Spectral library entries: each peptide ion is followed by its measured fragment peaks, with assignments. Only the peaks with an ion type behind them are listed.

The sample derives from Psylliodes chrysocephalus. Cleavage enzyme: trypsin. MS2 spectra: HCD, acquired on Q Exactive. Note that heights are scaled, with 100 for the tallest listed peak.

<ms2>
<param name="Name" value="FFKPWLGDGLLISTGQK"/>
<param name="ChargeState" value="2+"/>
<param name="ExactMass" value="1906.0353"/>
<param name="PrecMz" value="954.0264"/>
<masses>256.145 267.149 276.170 284.138 295.145 332.195 423.238 433.241 520.273 633.358 742.909 746.439 806.958 819.457 916.548 1088.595 1201.678 1387.770 1484.812</masses>
<heights>8 34 20 25 14 9 8 9 29 13 24 8 38 11 24 40 19 14 100</heights>
<annotation>"PW-CO internal" "a2+" "FK internal" "PW internal" "b2+" "y3+" "b3+" "y4+" "y5+" "y6+" "y14++" "y7+" "y15++" "b6+" "y9+" "y11+" "y12+" "b12+" "y14+"</annotation>
</ms2>
Confidence in the match: 99%

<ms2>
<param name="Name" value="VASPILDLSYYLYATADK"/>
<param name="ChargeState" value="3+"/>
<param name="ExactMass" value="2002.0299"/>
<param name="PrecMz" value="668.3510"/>
<masses>143.118 147.113 171.113 183.149 201.123 211.145 249.160 258.144 262.143 277.154 298.176 324.230 333.177 434.225 439.255 505.261 696.393 781.409 878.501 944.471 1041.566 1107.541 1194.574</masses>
<heights>40 32 63 32 19 22 43 29 31 25 23 19 42 70 73 92 31 100 24 79 20 33 29</heights>
<annotation>"a2+" "y1+" "b2+" "PI-CO internal" "LS internal" "PI internal" "YL-CO internal" "b3+" "y2+" "YL internal" "SPI internal" "PIL internal" "y3+" "y4+" "PILD internal" "y5+" "b7+" "y7+" "b9-H2O+" "y8+" "b10-H2O+" "y9+" "y10+"</annotation>
</ms2>
Confidence in the match: 99%

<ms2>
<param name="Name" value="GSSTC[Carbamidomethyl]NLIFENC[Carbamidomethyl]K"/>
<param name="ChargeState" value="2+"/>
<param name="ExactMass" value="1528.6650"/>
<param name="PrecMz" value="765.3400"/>
<masses>129.102 133.043 145.061 147.113 214.083 262.086 275.081 307.143 315.129 388.165 404.162 421.186 532.222 550.229 590.187 680.272 697.297 703.271 720.295 810.381 833.375 923.465 1037.508 1197.542 1298.585</masses>
<heights>8 6 7 10 10 8 17 21 16 8 10 34 8 35 9 6 100 12 6 65 5 21 29 22 6</heights>
<annotation>"y1-H2O+" "imm. C(cam)" "b2+" "y1+" "b3-H2O+" "TC[Carbamidomethyl] internal" "C[Carbamidomethyl]N internal" "y2+" "b4-H2O+" "C[Carbamidomethyl]NL internal" "y3-NH3+" "y3+" "y4-H2O+" "y4+" "b6-NH3+" "y5-NH3+" "y5+" "b7-NH3+" "b7+" "y6+" "b8+" "y7+" "y8+" "y9+" "y10+"</annotation>
</ms2>
Confidence in the match: 99%

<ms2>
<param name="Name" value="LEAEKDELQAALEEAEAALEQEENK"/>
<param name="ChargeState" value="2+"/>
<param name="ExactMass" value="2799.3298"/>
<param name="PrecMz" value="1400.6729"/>
<masses>261.156 390.198 443.213 519.241 647.299 686.335 776.342 815.378 889.426 928.462 960.463 1031.500 1056.521 1127.559 1160.543 1179.572 1198.594 1231.580 1279.599 1311.681 1360.622 1391.658 1440.720 1489.665 1569.762 1602.750 1640.800 1673.787 1744.824 1769.850 1840.889 1855.867 1872.888 1911.924 1985.974 2115.005</masses>
<heights>38 30 33 44 72 73 88 66 79 81 80 78 71 74 51 34 73 66 45 60 71 66 47 92 37 89 25 100 100 35 29 25 59 32 34 24</heights>
<annotation>"y2+" "y3+" "b4+" "y4+" "y5+" "b6+" "y6+" "b7+" "y7+" "b8+" "y8+" "y9+" "b9+" "b10+" "y10+" "y21++" "b11+" "y11+" "y23++" "b12+" "y12+" "precursor-H2O++" "b13+" "y13+" "b14+" "y14+" "b15+" "y15+" "y16+" "b16+" "b17+" "y17-NH3+" "y17+" "b18+" "y18+" "y19+"</annotation>
</ms2>
Confidence in the match: 99%

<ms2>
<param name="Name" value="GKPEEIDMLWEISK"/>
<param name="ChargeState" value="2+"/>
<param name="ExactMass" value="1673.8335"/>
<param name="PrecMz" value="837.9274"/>
<masses>129.102 147.113 159.091 169.097 186.124 199.108 216.134 227.103 234.145 347.229 356.145 469.230 476.271 584.257 662.352 715.293 736.359 745.366 775.436 906.470 1013.502 1021.503 1134.587 1263.629 1328.616 1392.673 1489.728</masses>
<heights>81 12 8 8 37 22 7 41 41 18 44 15 16 16 22 7 8 100 11 24 6 29 17 24 8 15 34</heights>
<annotation>"y1-H2O+" "y1+" "imm. W" "b2-NH3+" "b2+" "PE-CO internal" "y2-H2O+" "PE internal" "y2+" "y3+" "PEE internal" "PEEI internal" "y4+" "PEEID internal" "y5+" "PEEIDM internal" "y12-H2O++" "y12++" "y6+" "y7+" "b9+" "y8+" "y9+" "y10+" "b11+" "y11+" "y12+"</annotation>
</ms2>
Confidence in the match: 99%

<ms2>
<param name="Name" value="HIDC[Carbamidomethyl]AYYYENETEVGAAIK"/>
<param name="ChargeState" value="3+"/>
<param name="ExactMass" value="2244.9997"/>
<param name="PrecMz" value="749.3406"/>
<masses>223.155 226.082 244.092 251.149 260.197 265.118 293.113 327.133 331.235 459.293 558.361 597.245 687.405 732.316 760.308 788.451 895.375 917.495 923.370 1014.520 1031.539 1086.431 1160.577 1215.465 1323.646</masses>
<heights>10 16 20 12 11 11 19 11 17 38 27 50 25 16 100 53 14 19 91 12 35 24 16 14 9</heights>
<annotation>"a2+" "EN-H2O internal" "EN internal" "b2+" "y2+" "YE-CO internal" "YE internal" "YY internal" "y3+" "y5+" "y6+" "b5+" "y7+" "a6+" "b6+" "y8+" "a7+" "y9+" "b7+" "y10-NH3+" "y10+" "b8+" "y11+" "b9+" "y12+"</annotation>
</ms2>
Confidence in the match: 99%